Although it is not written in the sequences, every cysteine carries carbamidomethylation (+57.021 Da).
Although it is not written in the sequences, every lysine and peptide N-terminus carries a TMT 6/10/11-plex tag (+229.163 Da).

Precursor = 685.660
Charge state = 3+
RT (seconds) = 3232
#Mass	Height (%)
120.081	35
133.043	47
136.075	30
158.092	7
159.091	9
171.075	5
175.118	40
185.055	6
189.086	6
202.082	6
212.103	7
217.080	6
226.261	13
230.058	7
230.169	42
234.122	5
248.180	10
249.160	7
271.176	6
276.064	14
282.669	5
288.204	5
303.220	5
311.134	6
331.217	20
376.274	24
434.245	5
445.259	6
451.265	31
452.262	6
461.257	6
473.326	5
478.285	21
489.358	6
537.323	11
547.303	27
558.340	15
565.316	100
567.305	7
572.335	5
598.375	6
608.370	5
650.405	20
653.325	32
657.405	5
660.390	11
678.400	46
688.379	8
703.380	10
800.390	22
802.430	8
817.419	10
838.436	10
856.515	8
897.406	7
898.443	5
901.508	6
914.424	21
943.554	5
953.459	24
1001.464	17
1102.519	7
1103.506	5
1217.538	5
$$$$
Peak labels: immonium F (120.081) | immonium C(cam) (133.043) | immonium Y (136.075) | y1-NH3+ (158.092) | internal TS-H2O (171.075) | y1+ (175.118) | internal TS (189.086) | internal SN (202.082) | internal DT (217.080) | intact tag (230.169) | y2-NH3+ (271.176) | internal CD (276.064) | y2+ (288.204) | a1+ (303.220) | b1+ (331.217) | y3+ (451.265) | b2+ (478.285) | a3+ (537.323) | b3-H2O+ (547.303) | b3+ (565.316) | a4+ (650.405) | y5+ (653.325) | b4-H2O+ (660.390) | b4+ (678.400) | y6+ (800.390) | b5+ (838.436) | y7-NH3+ (897.406) | y7+ (914.424) | b6+ (953.459) | y8+ (1001.464) | y9+ (1102.519) | y10+ (1217.538)
Sequences that fit: {"TFSICDTSNFSDYIR": "99%"}
Mods: only the fixed ones | Formula: C87[13C]4H136N21[15N]O30S | Theoretical neutral mass: 2053.9618 Da | Intensity explained: 74% | Bond coverage: 13 of 14 | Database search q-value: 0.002 | Protein: Ubiquitin-like modifier-activating enzyme 1 (UBA1, P22314) | Termini: one end was not made by the enzyme | Order not fixed by the main ion series: S11-D12

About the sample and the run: The biological source of the sample is Homo sapiens. The study examines how the kinase MST4 drives osteosarcoma cell proliferation. SaOS-2 osteosarcoma cells overexpressing MST4 were compared with empty-vector control cells (three dish replicates each) by TMT-labelled quantitative proteomics, with follow-up PRM validation and siRNA knockdown of candidate proteins. Sample details: strain: SaOS-2; material: osteosarcoma cells; tmt mix: MST4 overexpression and empty vector control, three replicates each. The peptides come from proteins digested with trypsin. Acquired on Orbitrap Fusion with HCD.